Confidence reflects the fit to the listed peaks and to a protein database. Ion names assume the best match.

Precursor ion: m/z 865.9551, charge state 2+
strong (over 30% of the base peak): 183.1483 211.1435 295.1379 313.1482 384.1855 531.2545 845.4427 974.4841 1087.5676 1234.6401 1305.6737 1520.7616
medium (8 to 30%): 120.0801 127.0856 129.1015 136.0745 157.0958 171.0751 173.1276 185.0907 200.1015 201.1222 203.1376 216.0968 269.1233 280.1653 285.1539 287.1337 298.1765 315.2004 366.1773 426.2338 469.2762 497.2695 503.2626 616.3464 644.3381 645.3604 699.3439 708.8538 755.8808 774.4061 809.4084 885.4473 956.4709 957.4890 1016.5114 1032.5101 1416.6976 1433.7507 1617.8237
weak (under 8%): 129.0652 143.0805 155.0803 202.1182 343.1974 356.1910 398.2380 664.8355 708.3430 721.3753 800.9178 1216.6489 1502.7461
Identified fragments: 203.14 (y2), 645.36 (y6), 774.41 (y7), 845.44 (y8), 974.48 (y9), 1087.57 (y10), 1234.64 (y11), 1305.67 (y12), 1433.75 (y13), 1520.76 (y14), 1617.82 (y15), 809.41 (y15²⁺), 211.14 (b2), 298.18 (b3), 426.23 (b4), 497.27 (b5), 644.34 (b6), 957.49 (b9), 721.38 (b13²⁺), 956.47 (y9-H2O), 1416.70 (y13-NH3), 708.85 (y13-NH3²⁺), 1502.75 (y14-H2O), 280.17 (b3-H2O), 755.88 (b14-H2O²⁺), 183.15 (a2), 398.24 (a4), 469.28 (a5), 616.35 (a6), 157.10 (PS-CO internal), 173.13 (SI-CO internal), 185.09 (PS internal), 200.10 (QA internal), 201.12 (SI internal), 216.10 (SQ internal), 269.12 (SQA-H2O internal), 287.13 (SQA internal), 295.14 (PSQ-H2O internal), 313.15 (PSQ internal), 384.19 (PSQA internal), 531.25 (PSQAF internal), 120.08 (imm. F)
ID: IPSQAFLEAERAQSIA (very high)
Mods: none
Chemical formula: C76H123N21O25
Monoisotopic mass: 1729.8999 Da
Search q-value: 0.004
Protein: SPARC-like protein 1 (SPARCL1, Q14515)
Precursor neutral mass: 1729.896 Da

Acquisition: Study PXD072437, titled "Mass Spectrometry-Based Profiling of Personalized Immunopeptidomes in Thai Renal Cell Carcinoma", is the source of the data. Biological source: Homo sapiens. These are peptides measured without any protease digest. MS/MS acquired on Q Exactive HF.